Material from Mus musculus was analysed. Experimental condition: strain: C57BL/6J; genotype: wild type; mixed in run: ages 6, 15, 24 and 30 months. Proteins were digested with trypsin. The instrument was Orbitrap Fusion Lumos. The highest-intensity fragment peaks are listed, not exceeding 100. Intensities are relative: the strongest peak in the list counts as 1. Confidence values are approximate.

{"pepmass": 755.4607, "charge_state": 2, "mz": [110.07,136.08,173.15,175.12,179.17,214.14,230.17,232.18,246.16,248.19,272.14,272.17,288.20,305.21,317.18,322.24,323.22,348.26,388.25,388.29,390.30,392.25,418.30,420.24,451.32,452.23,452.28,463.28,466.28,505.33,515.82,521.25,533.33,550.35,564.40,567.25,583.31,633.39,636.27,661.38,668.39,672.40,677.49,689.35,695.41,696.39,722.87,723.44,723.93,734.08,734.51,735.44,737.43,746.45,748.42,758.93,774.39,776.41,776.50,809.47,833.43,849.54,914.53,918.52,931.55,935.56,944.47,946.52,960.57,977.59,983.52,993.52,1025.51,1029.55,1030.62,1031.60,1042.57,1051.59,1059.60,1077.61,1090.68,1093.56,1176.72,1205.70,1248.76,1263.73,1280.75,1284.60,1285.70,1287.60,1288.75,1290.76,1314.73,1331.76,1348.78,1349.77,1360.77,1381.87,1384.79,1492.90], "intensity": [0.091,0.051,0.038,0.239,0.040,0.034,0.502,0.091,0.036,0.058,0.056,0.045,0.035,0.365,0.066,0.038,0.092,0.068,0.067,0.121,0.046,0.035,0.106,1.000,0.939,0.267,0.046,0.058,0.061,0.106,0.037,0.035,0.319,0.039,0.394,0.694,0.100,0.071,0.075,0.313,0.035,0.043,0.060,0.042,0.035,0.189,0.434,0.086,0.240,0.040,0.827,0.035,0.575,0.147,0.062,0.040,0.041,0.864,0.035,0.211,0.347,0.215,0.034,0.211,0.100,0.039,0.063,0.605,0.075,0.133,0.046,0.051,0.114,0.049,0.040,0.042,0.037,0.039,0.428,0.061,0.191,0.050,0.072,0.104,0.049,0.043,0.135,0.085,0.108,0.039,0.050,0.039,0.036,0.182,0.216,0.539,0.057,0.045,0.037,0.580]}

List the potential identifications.
[+304.2071]-DIQDGLLK[+304.2071] 99%

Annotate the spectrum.
305.21 cleaved tag
392.25 a_1
420.24 b_1
451.32 y_1
505.33 a_2
533.33 b_2
564.40 y_2
633.39 a_3
661.38 b_3
677.49 y_3
734.51 y_4
746.45 p-H2O^2+
748.42 a_4
776.41 b_4
833.43 b_5
849.54 y_5
918.52 a_6
946.52 b_6
960.57 y_6-NH3
977.59 y_6
1031.60 a_7
1042.57 b_7-NH3
1059.60 b_7
1090.68 y_7

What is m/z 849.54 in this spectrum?
The peak at m/z 849.54 is assigned to y_5, which represents the last 5 residues (DGLLK), charge 1+.

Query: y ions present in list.
y1, y2, y3, y4, y5, y6 and y7.

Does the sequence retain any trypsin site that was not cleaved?
No site was missed.